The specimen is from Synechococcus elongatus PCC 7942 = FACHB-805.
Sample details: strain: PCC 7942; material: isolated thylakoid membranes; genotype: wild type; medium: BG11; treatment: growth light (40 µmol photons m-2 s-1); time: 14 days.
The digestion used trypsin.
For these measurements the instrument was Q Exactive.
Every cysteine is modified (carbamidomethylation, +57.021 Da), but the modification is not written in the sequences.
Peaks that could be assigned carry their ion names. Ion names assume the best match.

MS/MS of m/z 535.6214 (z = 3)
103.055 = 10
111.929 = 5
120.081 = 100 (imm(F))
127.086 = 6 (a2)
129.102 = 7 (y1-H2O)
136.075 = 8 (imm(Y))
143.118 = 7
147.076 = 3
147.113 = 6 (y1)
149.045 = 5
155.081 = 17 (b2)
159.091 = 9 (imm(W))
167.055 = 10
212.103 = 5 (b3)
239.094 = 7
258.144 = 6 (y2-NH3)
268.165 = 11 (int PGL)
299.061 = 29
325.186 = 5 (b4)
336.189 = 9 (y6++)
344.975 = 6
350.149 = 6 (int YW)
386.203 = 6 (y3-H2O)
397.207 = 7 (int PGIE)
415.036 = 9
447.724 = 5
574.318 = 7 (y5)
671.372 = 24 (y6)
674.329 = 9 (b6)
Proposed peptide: GPGLYWIFPGIEQK
Confidence in the match: confident, 99%
Elemental formula: C79H113N17O19
Mass error: +1.6 ppm
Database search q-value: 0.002
Stretches of unproven order: G1-P2, Y5-W6, I7-F8, G10-Q13